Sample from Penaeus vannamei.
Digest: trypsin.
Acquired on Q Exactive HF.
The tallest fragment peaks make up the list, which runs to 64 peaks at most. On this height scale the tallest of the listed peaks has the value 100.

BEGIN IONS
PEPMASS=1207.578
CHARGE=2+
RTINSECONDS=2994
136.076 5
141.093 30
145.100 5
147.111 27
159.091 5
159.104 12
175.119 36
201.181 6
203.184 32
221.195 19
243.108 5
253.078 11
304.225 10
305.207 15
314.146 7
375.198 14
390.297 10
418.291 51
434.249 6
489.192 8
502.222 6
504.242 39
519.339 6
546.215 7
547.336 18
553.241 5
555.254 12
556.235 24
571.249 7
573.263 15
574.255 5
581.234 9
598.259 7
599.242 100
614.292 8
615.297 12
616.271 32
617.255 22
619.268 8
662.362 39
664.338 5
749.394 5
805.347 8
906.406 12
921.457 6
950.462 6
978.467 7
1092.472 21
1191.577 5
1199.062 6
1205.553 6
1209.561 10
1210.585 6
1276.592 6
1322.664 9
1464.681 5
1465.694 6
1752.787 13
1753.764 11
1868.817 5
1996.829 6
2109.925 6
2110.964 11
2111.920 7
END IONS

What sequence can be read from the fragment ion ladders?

Neutral precursor mass: 2413.141 Da, from m/z 1207.578 at charge 2+.

Beginning at water plus a proton (19.018), read the y ions from the C-terminus:
y1 175.119: +156.101 = R
y3 375.198: +200.079 = a gap that may be A + E (this step gives no order)
y4 504.242: +129.044 = E
y5 619.268: +115.026 = D
y6 805.347: +186.079 = W
y7 906.406: +101.059 = T
y8 1092.472: +186.066 = W
y9 1205.553: +113.081 = L/I
y10 1276.592: +71.039 = A
y12 1464.681: +188.089 = a gap that may be S + T (this step gives no order)
y 1752.787: +288.106 = a gap that may be C(+57.02) + Q (this step gives no order)
The whole peptide (MH+) lies 661.36 above the last y ion, matching a gap that this step does not resolve

The b-ion series, read from the N-terminus, with a start of 1.007 (one proton):
b1 418.291: +417.284 = L/I with the terminal +304.21
b2 547.336: +129.045 = E
b3 662.362: +115.026 = D
b4 749.394: +87.032 = S
b6 950.462: +201.068 = a gap that may be N + S (this step gives no order)
b 1322.664: +372.202 = a gap that this step does not resolve
b 2110.964: +788.300 = a gap that this step does not resolve
Remainder from the last b ion to MH+ minus water: 285.17 = a gap that this step does not resolve

b 2110.964 plus y 375.198 differs from the neutral mass plus two protons by 71.01 = A
b 2110.964 plus y 175.119 differs from the neutral mass plus two protons by 129.07 = E

These singly charged ions give only part of the sequence: (itraq8)-LEDS[gap 201.068][gap 188.089]ALWTWDEAER. I and L are not distinguished.

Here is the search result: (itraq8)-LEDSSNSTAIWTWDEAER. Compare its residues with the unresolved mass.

The gap of 201.068 is SN, calculated 201.075.
The gap of 188.089 is ST, calculated 188.080.
The peptide's calculated mass is 2413.134 Da.

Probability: 99%
Annotation:
mz,ion
175.119,y1
375.198,y3
504.242,y4
619.268,y5
805.347,y6
906.406,y7
1092.472,y8
1205.553,y9
1276.592,y10
1464.681,y12
1752.787,y15
1996.829,y17
418.291,b1
547.336,b2
662.362,b3
749.394,b4
950.462,b6
1322.664,b10
2110.964,b16
1191.577,b9-H2O
390.297,a1
519.339,a2
1199.062,precursor-NH3²⁺
159.091,imm(W)
1465.694,y12+i